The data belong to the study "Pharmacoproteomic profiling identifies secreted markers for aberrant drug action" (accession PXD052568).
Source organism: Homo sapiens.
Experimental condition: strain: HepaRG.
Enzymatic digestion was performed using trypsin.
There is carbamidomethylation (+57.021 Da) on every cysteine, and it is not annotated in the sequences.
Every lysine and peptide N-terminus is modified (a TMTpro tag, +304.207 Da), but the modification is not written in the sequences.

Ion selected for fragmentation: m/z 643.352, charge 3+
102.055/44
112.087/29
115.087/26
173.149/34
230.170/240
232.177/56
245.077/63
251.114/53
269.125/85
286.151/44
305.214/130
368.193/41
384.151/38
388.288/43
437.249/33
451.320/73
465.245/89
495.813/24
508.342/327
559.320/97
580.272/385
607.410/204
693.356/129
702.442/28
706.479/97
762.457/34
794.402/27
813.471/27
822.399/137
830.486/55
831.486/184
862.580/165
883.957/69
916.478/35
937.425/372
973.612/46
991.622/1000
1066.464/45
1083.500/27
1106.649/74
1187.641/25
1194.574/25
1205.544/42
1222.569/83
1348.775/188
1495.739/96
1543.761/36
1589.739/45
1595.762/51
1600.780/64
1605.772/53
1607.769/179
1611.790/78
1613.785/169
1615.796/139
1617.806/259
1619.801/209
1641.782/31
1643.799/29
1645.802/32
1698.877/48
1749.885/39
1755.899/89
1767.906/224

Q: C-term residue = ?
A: Lysine [K].

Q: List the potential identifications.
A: CDLEDERVVGK 99%

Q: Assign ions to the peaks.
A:
* 451.32 = y_1
* 508.34 = y_2
* 607.41 = y_3
* 706.48 = y_4
* 862.58 = y_5
* 991.62 = y_6
* 1106.65 = y_7
* 1348.78 = y_9
* 465.25 = b_1
* 580.27 = b_2
* 693.36 = b_3
* 822.40 = b_4
* 937.43 = b_5
* 1066.46 = b_6
* 1222.57 = b_7
* 973.61 = y_6-H2O
* 1205.54 = b_7-NH3
* 437.25 = a_1
* 794.40 = a_4
* 1194.57 = a_7
* 245.08 = int. ED
* 286.15 = int. ER
* 102.06 = immonium E
* 112.09 = immonium R-NH3
* 305.21 = tag ion